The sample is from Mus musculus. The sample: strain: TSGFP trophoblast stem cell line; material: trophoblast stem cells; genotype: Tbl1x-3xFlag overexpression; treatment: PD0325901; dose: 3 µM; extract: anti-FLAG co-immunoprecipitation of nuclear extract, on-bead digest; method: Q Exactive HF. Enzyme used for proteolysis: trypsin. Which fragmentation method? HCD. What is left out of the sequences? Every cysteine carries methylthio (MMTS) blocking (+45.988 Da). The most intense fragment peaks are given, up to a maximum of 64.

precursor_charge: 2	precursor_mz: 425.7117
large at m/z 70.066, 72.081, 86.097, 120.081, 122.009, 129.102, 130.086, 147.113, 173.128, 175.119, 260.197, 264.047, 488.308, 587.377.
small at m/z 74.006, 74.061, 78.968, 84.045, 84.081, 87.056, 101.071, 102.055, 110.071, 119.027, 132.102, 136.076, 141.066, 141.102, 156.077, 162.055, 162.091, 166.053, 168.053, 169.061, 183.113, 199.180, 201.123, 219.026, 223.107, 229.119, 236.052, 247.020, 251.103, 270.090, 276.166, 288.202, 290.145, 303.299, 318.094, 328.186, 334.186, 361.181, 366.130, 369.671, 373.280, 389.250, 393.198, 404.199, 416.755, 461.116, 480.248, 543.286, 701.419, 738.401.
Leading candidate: CNVDLLK
Certainty: confident
Modifications: only the fixed ones; Formula: C35H63N9O11S2; Monoisotopic mass: 849.4088 Da; Precursor error: +0.0 ppm; Matched intensity: 56%; Cleavages seen: 6 of 6; Precursor neutral mass: 849.409 Da
Labelled peaks:
72.081: imm. V
84.081: imm. K-NH3
86.097: imm. L/I
87.056: imm. N
122.009: a1
129.102: y1-H2O
130.086: y1-NH3
147.113: y1
201.123: internal-DL-CO
229.119: internal-DL
236.052: a2
247.020: b2-NH3
260.197: y2
264.047: b2
328.186: internal-VDL
373.280: y3
461.116: b4-NH3
488.308: y4
587.377: y5
701.419: y6